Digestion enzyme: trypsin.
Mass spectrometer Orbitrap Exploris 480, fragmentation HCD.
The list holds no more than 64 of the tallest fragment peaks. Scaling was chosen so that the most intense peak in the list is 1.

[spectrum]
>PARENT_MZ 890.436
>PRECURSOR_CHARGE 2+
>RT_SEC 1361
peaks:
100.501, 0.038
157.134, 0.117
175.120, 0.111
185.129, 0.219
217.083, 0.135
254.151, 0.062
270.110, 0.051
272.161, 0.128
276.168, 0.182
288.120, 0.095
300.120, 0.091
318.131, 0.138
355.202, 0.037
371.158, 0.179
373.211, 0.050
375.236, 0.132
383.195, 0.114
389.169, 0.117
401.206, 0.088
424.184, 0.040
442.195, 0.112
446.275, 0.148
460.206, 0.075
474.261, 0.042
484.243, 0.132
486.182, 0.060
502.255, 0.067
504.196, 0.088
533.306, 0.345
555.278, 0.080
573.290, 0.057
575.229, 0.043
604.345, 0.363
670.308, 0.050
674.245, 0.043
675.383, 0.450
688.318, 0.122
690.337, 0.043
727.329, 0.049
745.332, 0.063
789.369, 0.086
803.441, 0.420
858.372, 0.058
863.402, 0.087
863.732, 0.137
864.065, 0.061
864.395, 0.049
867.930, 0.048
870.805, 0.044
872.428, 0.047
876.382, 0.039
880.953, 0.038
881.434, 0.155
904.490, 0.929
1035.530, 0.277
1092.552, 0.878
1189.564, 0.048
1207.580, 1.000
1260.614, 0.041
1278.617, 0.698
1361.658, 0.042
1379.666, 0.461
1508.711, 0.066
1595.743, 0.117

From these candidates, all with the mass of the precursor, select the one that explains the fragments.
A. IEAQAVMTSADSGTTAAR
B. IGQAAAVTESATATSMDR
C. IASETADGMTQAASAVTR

Select C (IASETADGMTQAASAVTR). b and y ions that find a matching peak: 1 for A, 2 for B and 24 for C.

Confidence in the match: secure, 99%
Annotation:
| m/z | ion |
|---|---|
| 1207.580 | y12 |
| 904.490 | y9 |
| 1092.552 | y11 |
| 1278.617 | y13 |
| 1379.666 | y14 |
| 675.383 | y7 |
| 803.441 | y8 |
| 604.345 | y6 |
| 533.306 | y5 |
| 1035.530 | y10 |
| 185.129 | b2 |
| 276.168 | y2 |
| 881.434 | precursor-H2O(2+) |
| 446.275 | y4 |
| 318.131 | internal SET |
| 217.083 | internal SE |
| 375.236 | y3 |
| 484.243 | b5-H2O |
| 272.161 | b3 |
| 688.318 | b7 |
| 157.134 | a2 |
| 1595.743 | y16 |
| 389.169 | internal ASET |
| 383.195 | b4-H2O |
| 175.120 | y1 |
| 288.120 | internal ASE |
| 300.120 | internal SET-H2O |
| 401.206 | b4 |
| 789.369 | y16-H2O(2+) |
| 555.278 | b6-H2O |
| 502.255 | b5 |
| 1508.711 | y15 |
| 254.151 | b3-H2O |
| 858.372 | b9-H2O |
| 573.290 | b6 |
| 270.110 | internal ASE-H2O |
| 373.211 | a4 |
| 670.308 | b7-H2O |
| 727.329 | b8-H2O |
| 1189.564 | y12-H2O |
| 690.337 | y14(2+) |
| 474.261 | a5 |
| 1361.658 | y14-H2O |
| 1260.614 | y13-H2O |
| 876.382 | b9 |